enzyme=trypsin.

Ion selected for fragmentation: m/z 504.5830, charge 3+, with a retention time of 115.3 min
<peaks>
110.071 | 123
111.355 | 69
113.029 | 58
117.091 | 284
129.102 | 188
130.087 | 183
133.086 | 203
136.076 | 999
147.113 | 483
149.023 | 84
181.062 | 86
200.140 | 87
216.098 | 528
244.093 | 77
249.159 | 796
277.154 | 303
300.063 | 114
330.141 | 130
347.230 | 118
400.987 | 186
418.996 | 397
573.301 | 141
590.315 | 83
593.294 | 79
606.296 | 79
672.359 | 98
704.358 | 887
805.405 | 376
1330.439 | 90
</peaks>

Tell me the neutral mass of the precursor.
M = (m/z − 1.00728) × 3 = 1510.727 Da.

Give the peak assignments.
147.113 is y1 | 347.230 is y3 | 590.315 is y5 | 704.358 is y6 | 805.405 is y7 | 277.154 is b2 | 606.296 is b5 | 129.102 is y1-H2O | 130.087 is y1-NH3 | 249.159 is a2 | 216.098 is int(SQ) | 244.093 is int(NE) | 330.141 is int(SQN) | 136.076 is immonium Y

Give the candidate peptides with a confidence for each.
#1 LYSQNTTNNESIK (prob. 99%)

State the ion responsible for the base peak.
The peak at m/z 136.076 comes from immonium Y, that is, the immonium ion of tyrosine.